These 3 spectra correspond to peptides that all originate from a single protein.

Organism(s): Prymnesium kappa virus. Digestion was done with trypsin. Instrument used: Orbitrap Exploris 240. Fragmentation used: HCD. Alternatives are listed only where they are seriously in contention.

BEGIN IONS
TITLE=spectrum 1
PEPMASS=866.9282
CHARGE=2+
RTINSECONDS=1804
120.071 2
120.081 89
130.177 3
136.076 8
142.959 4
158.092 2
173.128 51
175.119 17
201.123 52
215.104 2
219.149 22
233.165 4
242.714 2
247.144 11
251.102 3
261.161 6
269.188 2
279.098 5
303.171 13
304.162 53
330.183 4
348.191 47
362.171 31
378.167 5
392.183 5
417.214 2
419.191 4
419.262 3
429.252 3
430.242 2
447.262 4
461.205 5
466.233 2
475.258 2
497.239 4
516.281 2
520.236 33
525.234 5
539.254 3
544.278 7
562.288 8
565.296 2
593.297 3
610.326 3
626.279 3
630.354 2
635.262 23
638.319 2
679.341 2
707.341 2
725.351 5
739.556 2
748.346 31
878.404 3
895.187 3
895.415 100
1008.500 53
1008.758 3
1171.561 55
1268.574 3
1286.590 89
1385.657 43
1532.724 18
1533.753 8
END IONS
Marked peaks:
120.081,imm F
136.076,imm Y
158.092,y1-17
173.128,a2
175.119,y1
201.123,b2
215.104,internal VD
219.149,internal FV-28
233.165,internal LF-28
247.144,internal FV
251.102,internal DY-28
261.161,internal LF
279.098,internal DY
304.162,y2
330.183,b3-18
348.191,b3
362.171,internal FVD
378.167,internal VDY
392.183,internal DYI
419.191,y3
419.262,a4
429.252,b4-18
447.262,b4
475.258,internal LFVD
520.236,y4
525.234,internal FVDY
539.254,internal DYIF
544.278,b5-18
562.288,b5
635.262,y5
707.341,b6-18
725.351,b6
748.346,y6
895.415,y7
1008.500,y8
1171.561,y9
1268.574,y10-18
1286.590,y10
1385.657,y11
1532.724,y12
What it could be:
  SLFVDYIFLDTDER: high

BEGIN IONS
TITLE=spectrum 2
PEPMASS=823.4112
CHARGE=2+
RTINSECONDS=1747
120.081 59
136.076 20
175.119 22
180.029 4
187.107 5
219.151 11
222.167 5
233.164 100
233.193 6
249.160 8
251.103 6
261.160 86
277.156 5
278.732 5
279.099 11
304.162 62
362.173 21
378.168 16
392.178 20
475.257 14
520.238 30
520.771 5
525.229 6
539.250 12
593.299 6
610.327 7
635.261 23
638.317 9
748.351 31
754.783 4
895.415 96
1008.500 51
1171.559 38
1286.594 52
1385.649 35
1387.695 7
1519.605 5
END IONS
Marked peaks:
120.081,imm F
136.076,imm Y
175.119,y1
233.164,a2
249.160,internal YI-28
251.103,internal DY-28
261.160,b2
277.156,internal YI
279.099,internal DY
304.162,y2
362.173,internal FVD
378.168,internal VDY
475.257,b4
520.238,y4
539.250,internal DYIF
610.327,a5
635.261,y5
638.317,b5
748.351,y6
895.415,y7
1008.500,y8
1171.559,y9
1286.594,y10
1385.649,y11
What it could be:
  LFVDYIFLDTDER: high

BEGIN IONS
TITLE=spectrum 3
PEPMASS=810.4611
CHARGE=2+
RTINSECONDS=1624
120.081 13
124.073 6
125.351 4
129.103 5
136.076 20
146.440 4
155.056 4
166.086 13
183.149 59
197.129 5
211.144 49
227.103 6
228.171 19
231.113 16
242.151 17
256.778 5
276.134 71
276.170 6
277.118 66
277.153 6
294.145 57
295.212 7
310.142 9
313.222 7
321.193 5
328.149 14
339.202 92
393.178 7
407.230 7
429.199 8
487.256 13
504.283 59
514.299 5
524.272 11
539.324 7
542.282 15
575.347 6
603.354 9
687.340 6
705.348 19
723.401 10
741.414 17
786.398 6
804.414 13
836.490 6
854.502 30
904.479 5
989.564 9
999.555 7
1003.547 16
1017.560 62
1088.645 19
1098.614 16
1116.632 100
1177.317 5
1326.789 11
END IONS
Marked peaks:
120.081,imm F
136.076,imm Y
166.086,y1
183.149,internal LP-28
197.129,internal VP
211.144,internal LP
227.103,internal PE
242.151,internal LQ
276.134,y2-18
277.118,y2-17
277.153,internal LY
294.145,y2
295.212,b3-18
310.142,internal PET-18
313.222,b3
328.149,internal PET
339.202,internal PLQ
407.230,y3
429.199,internal PETT
487.256,y4-17
504.283,y4
539.324,b5
542.282,internal PETTL
603.354,y5
705.348,internal PETTLY
723.401,b7-18
741.414,b7
836.490,b8-18
854.502,b8
989.564,a9
999.555,b9-18
1017.560,b9
1098.614,b10-18
1116.632,b10
1326.789,b12
What it could be:
  KALPETTLYVPLQF: high

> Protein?
Major capsid protein (MCP, A0A059V7K8).

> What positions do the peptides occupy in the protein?
KALPETTLYVPLQF (65-78), SLFVDYIFLDTDER (136-149), LFVDYIFLDTDER (137-149).

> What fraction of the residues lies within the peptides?
covered=28; length=333 residues; coverage=8%